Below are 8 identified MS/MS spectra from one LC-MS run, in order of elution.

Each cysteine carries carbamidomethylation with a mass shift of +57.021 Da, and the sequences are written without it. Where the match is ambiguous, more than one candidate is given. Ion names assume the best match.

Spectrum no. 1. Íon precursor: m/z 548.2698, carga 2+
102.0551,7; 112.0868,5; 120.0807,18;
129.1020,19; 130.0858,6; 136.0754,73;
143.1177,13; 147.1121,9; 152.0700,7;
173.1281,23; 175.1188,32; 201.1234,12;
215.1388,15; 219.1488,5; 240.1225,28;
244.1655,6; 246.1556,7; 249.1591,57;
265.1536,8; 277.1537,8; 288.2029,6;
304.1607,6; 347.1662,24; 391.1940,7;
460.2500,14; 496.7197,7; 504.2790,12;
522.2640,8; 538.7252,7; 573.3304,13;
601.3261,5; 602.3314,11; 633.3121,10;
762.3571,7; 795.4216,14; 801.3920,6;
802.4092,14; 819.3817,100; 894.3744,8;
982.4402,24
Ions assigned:
- imm E, 102.0551
- imm R-NH3, 112.0868
- imm Y, 136.0754
- int(LS-CO), 173.1281
- y1, 175.1188
- int(LS), 201.1234
- a2, 249.1591
- b2, 277.1537
- y2, 304.1607
- y3, 391.1940
- y4, 504.2790
- y5, 633.3121
- y6, 762.3571
- y7, 819.3817
- y8, 982.4402
Top hit: LYGEELSER (prob. 99%)
Formula: C47H74N12O18 | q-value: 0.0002 | Species: Marchantia polymorpha

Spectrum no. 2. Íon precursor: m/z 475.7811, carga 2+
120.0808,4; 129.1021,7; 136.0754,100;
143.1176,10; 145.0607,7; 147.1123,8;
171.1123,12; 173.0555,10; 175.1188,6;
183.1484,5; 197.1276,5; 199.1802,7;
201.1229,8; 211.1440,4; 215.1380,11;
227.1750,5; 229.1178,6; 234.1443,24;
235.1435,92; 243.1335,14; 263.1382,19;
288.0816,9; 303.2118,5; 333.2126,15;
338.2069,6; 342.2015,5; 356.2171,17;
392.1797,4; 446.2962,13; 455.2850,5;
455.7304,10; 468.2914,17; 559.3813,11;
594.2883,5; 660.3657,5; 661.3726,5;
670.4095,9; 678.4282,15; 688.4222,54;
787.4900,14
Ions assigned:
- y1-H2O, 129.1021
- imm Y, 136.0754
- y1, 147.1123
- int(IL-CO), 199.1802
- int(VE-CO), 201.1229
- y4-NH3²⁺, 215.1380
- int(IL), 227.1750
- int(VE), 229.1178
- y2, 234.1443
- a2, 235.1435
- int(EI), 243.1335
- b2, 263.1382
- y3, 333.2126
- int(EIL-H2O), 338.2069
- int(VEI), 342.2015
- int(EIL), 356.2171
- b3, 392.1797
- y4, 446.2962
- int(VEIL), 455.2850
- y5, 559.3813
- y6-H2O, 670.4095
- y6, 688.4222
- y7, 787.4900
Top hit: YVEILVSK (prob. 99%)
Formula: C45H75N9O13 | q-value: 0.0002 | Species: Marchantia polymorpha

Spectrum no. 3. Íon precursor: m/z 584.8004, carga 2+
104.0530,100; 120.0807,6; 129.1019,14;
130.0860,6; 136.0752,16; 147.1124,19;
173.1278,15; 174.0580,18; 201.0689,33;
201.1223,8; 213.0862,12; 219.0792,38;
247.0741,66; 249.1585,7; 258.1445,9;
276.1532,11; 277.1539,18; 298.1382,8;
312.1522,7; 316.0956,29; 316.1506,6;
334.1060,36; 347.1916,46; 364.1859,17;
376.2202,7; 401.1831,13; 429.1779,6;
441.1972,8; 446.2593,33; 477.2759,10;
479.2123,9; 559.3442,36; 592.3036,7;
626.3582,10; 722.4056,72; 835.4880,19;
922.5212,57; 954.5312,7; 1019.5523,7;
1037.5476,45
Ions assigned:
- imm M, 104.0530
- y1-H2O, 129.1019
- y1-NH3, 130.0860
- imm Y, 136.0752
- y1, 147.1124
- int(SL-CO), 173.1278
- int(SL), 201.1223
- a2, 219.0792
- b2, 247.0741
- int(LY-CO), 249.1585
- y2-H2O, 258.1445
- y2, 276.1532
- int(LY), 277.1539
- int(DSL-H2O), 298.1382
- b3-H2O, 316.0956
- int(DSL), 316.1506
- b3, 334.1060
- y3, 347.1916
- int(SLY), 364.1859
- int(YLV), 376.2202
- b4-H2O, 429.1779
- y4, 446.2593
- int(DSLY), 479.2123
- y5, 559.3442
- y6, 722.4056
- y7, 835.4880
- y8, 922.5212
- y9, 1037.5476
Top hit: MDSLYLVAEK (prob. 99%)
Formula: C52H85N11O17S | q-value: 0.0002

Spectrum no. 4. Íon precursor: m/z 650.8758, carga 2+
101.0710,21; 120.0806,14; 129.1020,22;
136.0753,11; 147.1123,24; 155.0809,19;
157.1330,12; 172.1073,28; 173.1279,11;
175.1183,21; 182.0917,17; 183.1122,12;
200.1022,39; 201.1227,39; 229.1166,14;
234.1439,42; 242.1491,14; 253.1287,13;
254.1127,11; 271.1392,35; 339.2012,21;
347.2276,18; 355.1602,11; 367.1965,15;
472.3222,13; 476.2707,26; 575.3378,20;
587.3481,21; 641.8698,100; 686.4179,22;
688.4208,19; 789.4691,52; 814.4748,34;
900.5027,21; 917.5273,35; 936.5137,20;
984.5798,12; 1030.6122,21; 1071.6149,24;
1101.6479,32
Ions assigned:
- a1, 101.0710
- y1-H2O, 129.1020
- y1, 147.1123
- a2, 172.1073
- int(IS-CO), 173.1279
- b2-H2O, 182.0917
- int(IS-H2O), 183.1122
- b2, 200.1022
- int(IS), 201.1227
- int(VE), 229.1166
- y2, 234.1439
- int(LQ), 242.1491
- b3-H2O, 253.1287
- b3-NH3, 254.1127
- b3, 271.1392
- y3, 347.2276
- b4-NH3, 367.1965
- y4, 476.2707
- y5, 575.3378
- parent-H2O²⁺, 641.8698
- y6, 688.4208
- y7, 789.4691
- y8-NH3, 900.5027
- y8, 917.5273
- b9-H2O, 936.5137
- y9, 1030.6122
- y10, 1101.6479
Top hit: QAALQTLVEISK (prob. 99%)
Formula: C57H101N15O19 | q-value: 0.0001 | Species: Marchantia polymorpha

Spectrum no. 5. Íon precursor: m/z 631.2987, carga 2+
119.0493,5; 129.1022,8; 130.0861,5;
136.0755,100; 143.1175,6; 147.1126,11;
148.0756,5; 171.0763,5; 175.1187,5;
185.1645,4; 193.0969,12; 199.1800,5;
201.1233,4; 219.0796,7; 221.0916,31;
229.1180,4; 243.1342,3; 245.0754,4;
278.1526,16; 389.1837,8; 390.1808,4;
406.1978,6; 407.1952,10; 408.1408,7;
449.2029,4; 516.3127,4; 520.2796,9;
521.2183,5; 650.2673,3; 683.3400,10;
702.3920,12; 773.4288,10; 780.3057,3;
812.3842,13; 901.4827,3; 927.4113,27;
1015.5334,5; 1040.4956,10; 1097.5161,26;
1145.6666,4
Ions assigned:
- y1, 175.1187
- a2, 219.0796
- y4, 516.3127
- y5, 702.3920
- y6, 773.4288
- y7, 901.4827
- y8, 1015.5334
Top hit: DMNQAWEVLR (prob. 90%)
Formula: C54H84N16O17S | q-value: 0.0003 | Species: Marchantia polymorpha
Probable co-eluting peptide: YGLDEYLEMK (2+, m/z 630.79): y1 147.1126, b2 221.0916, y2 278.1526, y3 407.1952, b4 449.2029, y4 520.2796, y5 683.3400, y6 812.3842, y7 927.4113, y8 1040.4956, y9 1097.5161

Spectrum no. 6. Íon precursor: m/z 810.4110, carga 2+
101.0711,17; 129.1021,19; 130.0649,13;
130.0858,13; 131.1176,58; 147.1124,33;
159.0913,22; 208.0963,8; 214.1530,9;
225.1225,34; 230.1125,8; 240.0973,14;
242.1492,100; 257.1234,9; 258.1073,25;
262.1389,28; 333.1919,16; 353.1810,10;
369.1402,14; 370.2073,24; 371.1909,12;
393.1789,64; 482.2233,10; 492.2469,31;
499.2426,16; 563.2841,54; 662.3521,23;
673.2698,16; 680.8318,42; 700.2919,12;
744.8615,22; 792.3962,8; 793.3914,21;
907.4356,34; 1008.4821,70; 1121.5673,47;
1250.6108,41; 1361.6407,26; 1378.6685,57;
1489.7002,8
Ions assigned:
- imm Q, 101.0711
- y1-H2O, 129.1021
- y1-NH3, 130.0858
- y1, 147.1124
- a2, 214.1530
- b2-NH3, 225.1225
- int(QE-CO), 230.1125
- int(QE-H2O), 240.0973
- b2, 242.1492
- int(QQ), 257.1234
- int(QE), 258.1073
- y2, 262.1389
- b3-NH3, 353.1810
- b3, 370.2073
- int(QEL), 371.1909
- y3, 393.1789
- b4-NH3, 482.2233
- y4, 492.2469
- y5, 563.2841
- y6, 662.3521
- y12-H2O²⁺, 680.8318
- y13-H2O²⁺, 744.8615
- y7, 793.3914
- y8, 907.4356
- y9, 1008.4821
- y10, 1121.5673
- y11, 1250.6108
- y12-NH3, 1361.6407
- y12, 1378.6685
- y13-NH3, 1489.7002
Top hit: LQQELTNMVAVMDK (prob. 99%)
Formula: C68H118N18O23S2 | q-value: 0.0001 | Species: Marchantia polymorpha

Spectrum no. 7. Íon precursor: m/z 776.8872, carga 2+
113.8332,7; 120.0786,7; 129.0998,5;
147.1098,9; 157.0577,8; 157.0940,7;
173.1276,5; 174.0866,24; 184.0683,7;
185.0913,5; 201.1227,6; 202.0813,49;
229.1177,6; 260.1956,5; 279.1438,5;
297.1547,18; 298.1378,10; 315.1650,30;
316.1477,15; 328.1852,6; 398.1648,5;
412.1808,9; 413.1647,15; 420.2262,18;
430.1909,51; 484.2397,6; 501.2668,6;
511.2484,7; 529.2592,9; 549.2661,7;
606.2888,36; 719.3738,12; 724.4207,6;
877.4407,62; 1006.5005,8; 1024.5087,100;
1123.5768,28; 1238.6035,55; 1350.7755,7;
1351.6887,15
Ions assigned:
- imm F, 120.0786
- int(SL-CO), 173.1276
- a2, 174.0866
- b2-H2O, 184.0683
- int(SL), 201.1227
- b2, 202.0813
- int(LD), 229.1177
- y2, 260.1956
- b3-H2O, 297.1547
- b3-NH3, 298.1378
- b3, 315.1650
- int(SLD), 316.1477
- int(LDV), 328.1852
- b4-H2O, 412.1808
- b4-NH3, 413.1647
- y3, 420.2262
- b4, 430.1909
- a5, 501.2668
- b5-H2O, 511.2484
- b5, 529.2592
- y4, 549.2661
- y5, 606.2888
- y6, 719.3738
- y8, 877.4407
- y9-H2O, 1006.5005
- y9, 1024.5087
- y10, 1123.5768
- y11, 1238.6035
- y12, 1351.6887
Top hit: NSLDVFTGLGECLK (prob. 99%)
Formula: C67H109N17O23S | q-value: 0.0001 | Species: Marchantia polymorpha

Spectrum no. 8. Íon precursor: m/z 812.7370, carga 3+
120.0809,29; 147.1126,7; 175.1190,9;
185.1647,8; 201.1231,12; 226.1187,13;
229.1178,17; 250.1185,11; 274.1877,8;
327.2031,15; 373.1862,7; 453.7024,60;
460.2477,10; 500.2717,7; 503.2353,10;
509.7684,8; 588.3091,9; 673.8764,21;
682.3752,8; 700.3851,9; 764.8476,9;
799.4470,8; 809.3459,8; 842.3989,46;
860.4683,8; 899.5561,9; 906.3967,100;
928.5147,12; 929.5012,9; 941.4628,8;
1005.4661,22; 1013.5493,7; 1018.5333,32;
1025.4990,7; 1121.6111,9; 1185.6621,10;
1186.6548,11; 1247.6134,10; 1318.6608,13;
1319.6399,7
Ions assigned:
- imm F, 120.0809
- y1, 175.1190
- int(TV), 201.1231
- int(VE), 229.1178
- y2, 274.1877
- y8²⁺, 453.7024
- y4, 460.2477
- b5, 500.2717
- y9²⁺, 503.2353
- b7-H2O, 682.3752
- b7, 700.3851
- b8, 799.4470
- y7, 809.3459
- y8-CH4SO, 842.3989
- y8, 906.3967
- y9-CH4SO, 941.4628
- y9, 1005.4661
- y19²⁺, 1025.4990
- b12, 1247.6134
- b13, 1318.6608
Top hit: LGSEITVVEFGDAIVPSM(ox)DGEVR (prob. 99%)
Formula: C105H170N26O38S | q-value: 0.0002 | Species: Marchantia polymorpha

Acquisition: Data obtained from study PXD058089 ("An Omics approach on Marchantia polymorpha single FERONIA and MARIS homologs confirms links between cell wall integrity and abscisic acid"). The sample analysed here came from Marchantia polymorpha. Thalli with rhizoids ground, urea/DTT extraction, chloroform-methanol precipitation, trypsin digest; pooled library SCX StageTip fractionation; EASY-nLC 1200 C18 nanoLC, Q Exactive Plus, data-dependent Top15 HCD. Experimental condition: run type: fraction series; material: thallus with rhizoids; pooled conditions: Tak-1, Tak-2, Mpfer-1, Mpmri-1; extract: strong cation exchange fractionation; fraction: SCX fraction 6. Protein digestion was performed with trypsin. Peptides were fragmented with HCD and the spectra were recorded on Q Exactive Plus.